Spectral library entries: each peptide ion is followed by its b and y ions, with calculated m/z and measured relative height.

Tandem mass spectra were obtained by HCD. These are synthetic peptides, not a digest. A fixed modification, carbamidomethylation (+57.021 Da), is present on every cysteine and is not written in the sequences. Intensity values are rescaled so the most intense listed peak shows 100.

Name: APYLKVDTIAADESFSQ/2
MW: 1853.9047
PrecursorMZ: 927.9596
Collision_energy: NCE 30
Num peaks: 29
147.076 49 y1
169.097 10 b2
234.108 100 y2
332.160 18 b3
381.177 17 y3
445.245 15 b4
468.209 7 y4
501.287 2 b9^2
536.805 6 b10^2
572.324 4 b11^2
573.340 10 b5
597.251 2 y5
629.838 15 b12^2
672.408 12 b6
694.359 5 b13^2
712.278 2 y6
737.875 3 b14^2
783.316 2 y7
787.435 9 b7
854.353 3 y8
888.483 8 b8
1001.567 20 b9
1072.604 12 b10
1143.641 9 b11
1258.668 5 b12
1387.710 4 b13
1410.675 2 y13
1474.742 4 b14
1621.811 3 b15

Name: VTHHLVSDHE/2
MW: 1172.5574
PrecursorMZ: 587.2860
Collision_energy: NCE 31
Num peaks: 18
148.060 3 y1
201.123 5 b2
285.119 30 y2
338.182 32 b3
400.146 5 y3
418.698 23 y7^2
445.230 3 b8^2
475.241 16 b4
487.228 100 y8^2
513.759 27 b9^2
537.752 42 y9^2
586.247 26 y5
588.325 19 b5
687.394 16 b6
699.331 38 y6
836.390 63 y7
889.453 27 b8
973.449 13 y8

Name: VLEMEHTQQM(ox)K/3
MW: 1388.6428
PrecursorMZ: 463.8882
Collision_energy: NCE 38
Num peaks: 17
147.113 100 y1
213.160 80 b2
294.148 83 y2
394.690 55 y6^2
422.207 19 y3
459.211 12 y7^2
484.729 6 b8^2
524.731 30 y8^2
548.758 64 b9^2
550.265 27 y4
589.252 27 y9^2
622.276 3 b10^2
645.794 9 y10^2
651.313 83 y5
788.372 48 y6
917.415 20 y7
1048.455 12 y8

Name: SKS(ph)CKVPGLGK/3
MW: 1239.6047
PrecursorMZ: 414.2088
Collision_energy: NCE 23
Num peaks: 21
147.113 6 y1
204.134 4 y2
216.134 9 b2
236.150 43 y5^2
285.684 4 y6^2
317.218 2 y3
336.133 12 b5^2
374.240 6 y4
383.133 1 b3
385.667 50 b6^2
429.747 6 y8^2
434.193 1 b7^2
462.704 1 b8^2
471.293 100 y5
513.246 6 y9^2
519.246 2 b9^2
547.757 2 b10^2
570.361 11 y6
577.294 2 y10^2
671.258 13 b5
770.327 5 b6

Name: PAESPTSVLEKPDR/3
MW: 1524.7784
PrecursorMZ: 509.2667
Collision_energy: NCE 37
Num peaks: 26
169.097 45 b2
175.119 57 y1
258.150 8 y4^2
290.146 3 y2
298.140 21 b3
379.214 11 y6^2
385.172 29 b4
387.199 70 y3
428.748 5 y7^2
472.264 10 y8^2
515.294 72 y4
522.788 9 y9^2
571.314 43 y10^2
583.272 8 b6
614.830 16 y11^2
644.336 77 y5
670.304 14 b7
679.352 3 y12^2
714.870 4 y13^2
757.420 100 y6
769.373 4 b8
856.489 30 y7
943.521 48 y8
1044.568 30 y9
1141.621 23 y10
1228.653 7 y11

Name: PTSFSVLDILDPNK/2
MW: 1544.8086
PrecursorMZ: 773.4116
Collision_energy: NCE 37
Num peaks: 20
147.113 5 y1
199.108 19 b2
261.156 15 y2
286.140 11 b3
358.208 100 y3
433.208 4 b4
473.235 18 y4
520.240 5 b5
586.320 11 y5
619.309 3 b6
699.404 10 y6
814.430 12 y7
847.420 6 b8
927.515 14 y8
960.504 2 b9
1026.583 7 y9
1113.615 12 y10
1260.683 3 y11
1347.715 8 y12
1448.763 4 y13

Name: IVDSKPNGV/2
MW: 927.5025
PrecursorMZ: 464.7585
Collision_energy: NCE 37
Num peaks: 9
118.086 1 y1
175.108 2 y2
213.160 12 b2
289.151 9 y3
386.203 100 y4
514.298 9 y5
601.330 14 y6
716.357 26 y7
815.426 8 y8